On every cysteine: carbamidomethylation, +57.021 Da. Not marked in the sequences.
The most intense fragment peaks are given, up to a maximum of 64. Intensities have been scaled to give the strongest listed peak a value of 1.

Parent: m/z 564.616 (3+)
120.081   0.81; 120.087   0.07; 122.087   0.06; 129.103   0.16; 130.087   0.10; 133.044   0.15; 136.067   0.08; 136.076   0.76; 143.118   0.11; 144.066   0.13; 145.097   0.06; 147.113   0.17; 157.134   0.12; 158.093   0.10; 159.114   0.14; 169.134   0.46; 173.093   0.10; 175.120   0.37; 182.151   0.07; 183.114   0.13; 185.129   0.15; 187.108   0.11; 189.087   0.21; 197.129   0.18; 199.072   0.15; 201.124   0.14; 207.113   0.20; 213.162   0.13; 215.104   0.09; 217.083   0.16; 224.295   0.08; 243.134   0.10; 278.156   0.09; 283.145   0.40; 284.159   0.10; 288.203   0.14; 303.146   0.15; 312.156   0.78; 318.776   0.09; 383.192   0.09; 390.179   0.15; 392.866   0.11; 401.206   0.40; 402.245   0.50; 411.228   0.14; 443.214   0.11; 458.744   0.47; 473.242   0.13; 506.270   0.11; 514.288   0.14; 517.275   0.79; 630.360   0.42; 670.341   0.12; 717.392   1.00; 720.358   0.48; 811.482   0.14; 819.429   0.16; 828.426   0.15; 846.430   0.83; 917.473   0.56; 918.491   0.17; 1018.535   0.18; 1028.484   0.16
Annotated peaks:
y1 +R 175.120
y2 +L 288.203
y3 +N 402.245
y4 +D 517.275
y5 +I 630.360
y6 +S 717.392
y7 +E 846.430
y8 +A 917.473
y9 +T 1018.535
b2 +DT 217.083
b4 +IA 401.206
b5 +L 514.288
y1-NH3 158.093
y7-H2O 828.426
b2-H2O 199.072
b3-H2O 312.156
b4-H2O 383.192
a2 189.087
int. TA-CO 145.097
int. IA-CO 157.134
int. TA 173.093
int. SI-H2O 183.114
int. IA 185.129
int. SI 201.124
imm. C(cam) 133.044
ID: DTIALCTAESIDNLR - 0.99
Calculated mass: 1690.8196 Da
Cleavages seen: 12 of 14
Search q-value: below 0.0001
Precursor neutral mass: 1690.826 Da
Stretches of unproven order: D1-T2, I3-A4

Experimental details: The sample is from Mus musculus. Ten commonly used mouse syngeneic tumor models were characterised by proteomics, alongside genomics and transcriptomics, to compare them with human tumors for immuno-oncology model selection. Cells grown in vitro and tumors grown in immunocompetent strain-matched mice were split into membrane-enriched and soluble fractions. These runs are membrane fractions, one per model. The sample: strain: A20; tumor type: B cell lymphoma; extract: membrane-enriched fraction. Proteins were digested with trypsin. Peptides were fragmented with HCD and the spectra were recorded on Q Exactive.